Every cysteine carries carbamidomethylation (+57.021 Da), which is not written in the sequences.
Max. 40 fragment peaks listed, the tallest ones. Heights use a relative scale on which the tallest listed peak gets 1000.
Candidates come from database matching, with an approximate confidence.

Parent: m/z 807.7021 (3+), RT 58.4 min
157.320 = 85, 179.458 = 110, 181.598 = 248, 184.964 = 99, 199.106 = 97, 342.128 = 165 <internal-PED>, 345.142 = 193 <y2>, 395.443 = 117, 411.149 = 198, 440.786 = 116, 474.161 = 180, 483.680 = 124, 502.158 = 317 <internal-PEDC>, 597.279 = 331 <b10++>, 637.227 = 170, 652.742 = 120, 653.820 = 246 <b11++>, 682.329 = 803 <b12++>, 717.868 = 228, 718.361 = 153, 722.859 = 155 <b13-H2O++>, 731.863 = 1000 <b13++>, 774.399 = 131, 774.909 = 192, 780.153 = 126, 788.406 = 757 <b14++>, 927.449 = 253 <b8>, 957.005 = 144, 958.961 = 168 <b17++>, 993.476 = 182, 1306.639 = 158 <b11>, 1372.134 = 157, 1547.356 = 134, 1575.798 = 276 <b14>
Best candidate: ELREQVGDEHIGVIPEDCYY (confidence 0.90)
Modifications: only the fixed ones; Precursor error: -4.5 ppm; Explained intensity: 61%; Precursor neutral mass: 2420.084 Da; Specificity: one end was not made by the enzyme

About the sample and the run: Digestion protease: trypsin. Recorded with HCD fragmentation (instrument: Orbitrap Fusion Lumos).